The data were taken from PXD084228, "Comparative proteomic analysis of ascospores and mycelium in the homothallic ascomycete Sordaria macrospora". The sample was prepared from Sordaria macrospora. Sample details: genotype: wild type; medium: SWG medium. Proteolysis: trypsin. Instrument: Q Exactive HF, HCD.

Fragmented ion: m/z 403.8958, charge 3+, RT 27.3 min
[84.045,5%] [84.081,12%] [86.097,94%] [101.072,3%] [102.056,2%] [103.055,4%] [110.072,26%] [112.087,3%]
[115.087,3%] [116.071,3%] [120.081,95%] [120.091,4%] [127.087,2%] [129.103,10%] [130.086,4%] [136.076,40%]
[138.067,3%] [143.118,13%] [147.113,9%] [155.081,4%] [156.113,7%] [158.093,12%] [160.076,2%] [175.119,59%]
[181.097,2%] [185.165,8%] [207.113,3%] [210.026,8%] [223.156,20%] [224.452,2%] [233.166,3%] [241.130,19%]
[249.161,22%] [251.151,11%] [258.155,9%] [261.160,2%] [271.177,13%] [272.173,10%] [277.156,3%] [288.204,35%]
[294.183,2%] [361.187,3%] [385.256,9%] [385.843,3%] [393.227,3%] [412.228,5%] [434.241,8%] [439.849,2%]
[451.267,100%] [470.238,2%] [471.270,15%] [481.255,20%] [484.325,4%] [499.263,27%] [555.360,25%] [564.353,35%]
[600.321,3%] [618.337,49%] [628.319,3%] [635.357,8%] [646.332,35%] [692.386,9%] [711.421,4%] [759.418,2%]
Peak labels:
175.119,y1
288.204,y2
451.267,y3
564.353,y4
711.421,y5
258.155,b2
412.228,b4
499.263,b5
646.332,b6
759.418,b7
158.093,y1-NH3
271.177,y2-NH3
434.241,y3-NH3
241.130,b2-NH3
481.255,b5-H2O
628.319,b6-H2O
471.270,a5
618.337,a6
127.087,internal PG-CO
155.081,internal PG
233.166,internal FL-CO
249.161,internal LY-CO
261.160,internal FL
277.156,internal LY
86.097,imm. L/I
112.087,imm. R-NH3
120.081,imm. F
136.076,imm. Y
Top hit: TRPGSFLYIR (high, 99%)
Mods: none
Elemental formula: C56H88N16O14
Precursor mass error: -0.8 ppm
Bonds covered: 7 of 9
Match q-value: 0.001
Protein match: Branched-chain-amino-acid aminotransferase (SMACR_05595, A0A8S8ZEV9)